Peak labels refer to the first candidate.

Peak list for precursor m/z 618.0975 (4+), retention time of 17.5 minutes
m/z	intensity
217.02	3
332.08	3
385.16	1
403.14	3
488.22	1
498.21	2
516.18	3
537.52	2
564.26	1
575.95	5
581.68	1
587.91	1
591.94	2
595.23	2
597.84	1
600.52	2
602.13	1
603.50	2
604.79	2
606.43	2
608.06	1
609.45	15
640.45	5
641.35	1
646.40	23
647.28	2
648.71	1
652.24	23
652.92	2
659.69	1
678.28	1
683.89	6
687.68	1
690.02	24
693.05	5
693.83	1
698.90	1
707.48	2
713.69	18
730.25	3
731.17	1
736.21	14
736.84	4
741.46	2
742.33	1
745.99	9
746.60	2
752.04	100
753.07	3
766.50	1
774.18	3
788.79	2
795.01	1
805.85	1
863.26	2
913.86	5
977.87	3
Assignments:
| m/z | ion |
|---|---|
| 603.50 | y5 |
| 591.94 | y10^2 |
| 609.45 | y16^3 |
| 977.87 | y17^2 |
| 652.24 | y17^3 |
| 690.02 | y18^3 |
| 752.04 | y20^3 |
| 217.02 | b2 |
| 332.08 | b3 |
| 403.14 | b4 |
| 516.18 | b5 |
| 498.21 | b5-H2O |
| 646.40 | y17-H2O^3 or y17-NH3^3 |
| 745.99 | y20-H2O^3 or b20^3 |
Possible sequences:
- SEDAIQTDQGLELKKPLKLQSK [firm]
Mods: none; Molecular formula: C107H185N29O37; Bonds covered: 7 of 21; Neutral mass: 2468.361 Da; Residues whose order the peaks leave open: S1-E2, T7-E12, L13-L17, K18-K22

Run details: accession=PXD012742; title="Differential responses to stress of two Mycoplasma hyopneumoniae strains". The study covers Mesomycoplasma hyopneumoniae J and Mesomycoplasma hyopneumoniae 7448. The study compares proteome responses to heat and oxidative stress between a pathogenic (7448) and a non-pathogenic (J) strain of Mycoplasma hyopneumoniae. Cultures of each strain were grown under control or stress conditions, with biological replicates each analysed twice by LC-MS/MS. Protein extracts TCA-acetone precipitated, urea solubilised, reduced, alkylated, trypsin digested, HLB desalted; nanoLC on PepMap C18 with Orbitrap Elite data-dependent top-15 MS/MS, two technical replicates per biological replicate. Sample conditions: strain: 7448; treatment: control (no stress). Digestion enzyme: trypsin. Peptides were fragmented with CID and the spectra were recorded on LTQ Orbitrap Elite. MS2 resolution: low (0.5 m/z tolerance).